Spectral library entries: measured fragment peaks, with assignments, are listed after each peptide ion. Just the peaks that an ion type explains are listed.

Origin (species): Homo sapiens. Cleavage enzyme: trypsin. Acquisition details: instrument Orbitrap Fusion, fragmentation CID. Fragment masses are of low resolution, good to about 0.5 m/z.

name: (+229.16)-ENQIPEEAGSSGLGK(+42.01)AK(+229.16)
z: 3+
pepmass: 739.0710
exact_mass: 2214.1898
          mz        int %          ion
      376.18           61           y1
      422.81           12         y6++
      447.28           82           y2
      538.28           13         y9++
      601.15           12           b3
      617.30           28           y3
      642.78           22        b10++
      703.06           13        y12++
      705.87           45    b12-H2O++
      714.28          100           b4
      715.42           27       b4 M+1
      751.57           12        y13++
      771.29           29        b13++
      844.53           10           y6
      885.17           57        b15++
      911.60           20    b16-H2O++
      920.58           54        b16++
$$$$
Est. probability: 0.99

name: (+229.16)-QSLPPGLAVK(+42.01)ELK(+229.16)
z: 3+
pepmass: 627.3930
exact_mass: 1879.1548
          mz        int %          ion
      376.20           96           y1
      377.19           21       y1 M+1
      394.97           13         y4++
      405.23            3         b6++
      444.62           25         y5++
      462.05           18         b7++
      479.89            4         y6++
      489.25           45           y2
      490.33            9       y2 M+1
      497.55           67         b8++
      546.99           39         b9++
      558.50           50           b3
      600.35            8       y3-H2O
      618.38           44           y3
      619.46           11       y3 M+1
      632.25            8        b10++
      661.90            5        y10++
      696.72           88        b11++
      753.26          100        b12++
      788.45           21           y4
      789.50            9       y4 M+1
      887.50            6           y5
      922.46            9           b7
      923.57            6       b7 M+1
      993.69           16           b8
      994.69            7       b8 M+1
     1092.86           15           b9
     1093.97            7       b9 M+1
$$$$
Est. probability: 0.99

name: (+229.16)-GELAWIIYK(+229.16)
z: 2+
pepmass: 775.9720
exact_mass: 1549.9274
          mz        int %          ion
      376.30           81           y1
      416.24           40           b2
      529.34           60           b3
      539.29           73           y2
      600.27           78           b4
      652.40           61           y3
      766.89          100   prec-H2O++
      786.47           58           b5
      899.58           86           b6
      951.56           54           y5
     1012.64           46           b7
     1022.65           42           y6
     1135.79           41           y7
     1175.80           32           b8
$$$$
Est. probability: 0.99

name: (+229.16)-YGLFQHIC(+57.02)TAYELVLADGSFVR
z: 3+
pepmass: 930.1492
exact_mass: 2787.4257
          mz        int %          ion
      376.22           24         y7++
      488.27           21         b6++
      544.87           36         b7++
      565.23           29           y5
      680.31           33           y6
      710.85           31        b10++
      751.36           34           y7
      792.27           25        b11++
      851.36           17        y15++
      856.83           49        b12++
      864.55           46           y8
      907.70           20        y16++
      913.77           92        b13++
      963.59          100           y9
      975.39           34           b6
      976.54           22       b6 M+1
     1019.47           28        b15++
     1055.49           30        b16++
     1112.80           18        b17++
     1198.51           26        y21++
$$$$
Est. probability: 0.99